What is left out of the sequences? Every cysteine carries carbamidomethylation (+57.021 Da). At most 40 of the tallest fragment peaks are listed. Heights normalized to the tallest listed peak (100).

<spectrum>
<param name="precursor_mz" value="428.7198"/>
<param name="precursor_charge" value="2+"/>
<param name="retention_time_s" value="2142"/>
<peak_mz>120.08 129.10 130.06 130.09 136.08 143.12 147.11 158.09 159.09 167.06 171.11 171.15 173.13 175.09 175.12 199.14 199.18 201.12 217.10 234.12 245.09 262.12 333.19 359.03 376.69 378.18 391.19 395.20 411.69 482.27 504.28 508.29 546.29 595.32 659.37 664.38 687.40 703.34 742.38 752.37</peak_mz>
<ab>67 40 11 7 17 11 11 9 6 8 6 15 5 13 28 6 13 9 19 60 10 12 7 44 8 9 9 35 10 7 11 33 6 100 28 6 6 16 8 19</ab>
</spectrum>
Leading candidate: NFSLGYR
Probability: 0.99
Modified residues: none
Formula: C39H57N11O11
Calculated mass: 855.4239 Da
Explained intensity: 56%
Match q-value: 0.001
Residues whose order the peaks leave open: G5-Y6
Identified fragments: 175.12: y1, 395.20: y3, 508.29: y4, 595.32: y5, 742.38: y6, 262.12: b2, 158.09: y1-17, 378.18: y3-17, 245.09: b2-17, 234.12: a2, 143.12: int LG-28, 171.11: int LG, 173.13: int SL-28, 201.12: int SL, 120.08: Imm-F, 136.08: Imm-Y

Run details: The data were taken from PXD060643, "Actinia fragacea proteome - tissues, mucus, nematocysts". Sampled organism(s): Actinia fragacea. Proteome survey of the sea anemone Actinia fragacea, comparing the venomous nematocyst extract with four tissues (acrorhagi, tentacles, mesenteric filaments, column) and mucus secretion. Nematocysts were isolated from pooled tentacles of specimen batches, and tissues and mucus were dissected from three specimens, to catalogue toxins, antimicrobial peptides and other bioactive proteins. Sample conditions: material: nematocysts; extract: SDT buffer protein extract, trypsin digest. Enzymatic digestion was performed using trypsin. Spectra from Q Exactive HF.